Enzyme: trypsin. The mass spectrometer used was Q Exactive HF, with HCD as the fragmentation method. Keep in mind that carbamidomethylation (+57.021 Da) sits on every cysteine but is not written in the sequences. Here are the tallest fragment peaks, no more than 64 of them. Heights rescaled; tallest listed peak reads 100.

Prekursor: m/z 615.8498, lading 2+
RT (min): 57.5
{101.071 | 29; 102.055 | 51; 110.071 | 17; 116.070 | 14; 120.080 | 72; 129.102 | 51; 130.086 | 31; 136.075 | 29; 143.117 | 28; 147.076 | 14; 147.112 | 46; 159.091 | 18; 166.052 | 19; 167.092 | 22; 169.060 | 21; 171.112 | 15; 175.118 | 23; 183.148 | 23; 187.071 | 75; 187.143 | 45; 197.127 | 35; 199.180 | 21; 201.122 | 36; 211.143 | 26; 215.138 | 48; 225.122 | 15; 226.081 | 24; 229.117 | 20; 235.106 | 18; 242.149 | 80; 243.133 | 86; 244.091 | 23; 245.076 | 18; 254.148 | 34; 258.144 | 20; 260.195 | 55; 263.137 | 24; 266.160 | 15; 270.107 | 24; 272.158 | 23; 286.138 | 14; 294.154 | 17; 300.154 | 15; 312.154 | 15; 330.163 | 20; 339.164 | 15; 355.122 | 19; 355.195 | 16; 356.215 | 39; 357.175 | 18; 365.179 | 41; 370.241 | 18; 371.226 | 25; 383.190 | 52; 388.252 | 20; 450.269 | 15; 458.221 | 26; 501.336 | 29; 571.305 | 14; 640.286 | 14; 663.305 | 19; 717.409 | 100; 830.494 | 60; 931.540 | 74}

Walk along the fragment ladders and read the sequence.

Precursor (2+) at m/z 615.8498: neutral mass 1229.685 Da.

The y ladder begins at 19.018 (water plus a proton) and is read from the C-terminus:
y1 147.112: +128.094 = K
y2 260.195: +113.083 = L/I
y3 388.252: +128.057 = Q
y4 501.336: +113.084 = L/I
y6 717.409: +216.073 = a mass that would fit D + T, or E + S
y7 830.494: +113.085 = L/I
y8 931.540: +101.046 = T
Spacing between the final y ion and MH+: 299.15 = a mass that would fit L/I + W

b ladder as read from the N-terminus, with a proton (1.007) as the base:
b? 187.071: +186.064 = a mass that would fit W, or A + D, or E + G
b? 300.154: +113.083 = L/I

The steps fix <186.064>LTL<216.073>LQLK, where a mass stands for residues that they leave open. Mass does not tell L from I, so L stands for either.

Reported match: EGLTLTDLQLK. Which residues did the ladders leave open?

186.064 = EG (calculated 186.064)
216.073 = TD (calculated 216.075)
The peptide's calculated mass is 1229.687 Da.

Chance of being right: 0.99
Marked peaks: Imm-Q at 101.071, a1 at 102.055, y1-H2O at 129.102, y1-NH3 at 130.086, y1 at 147.112, b2-H2O at 169.060, b2 at 187.071, y2 at 260.195, a3 at 272.158, b3 at 300.154, internal-LTD-H2O at 312.154, internal-LTD at 330.163, internal-DLQ at 357.175, y3-H2O at 370.241, y3-NH3 at 371.226, b4-H2O at 383.190, y3 at 388.252, internal-TDLQ at 458.221, y4 at 501.336, y6 at 717.409, y7 at 830.494, y8 at 931.540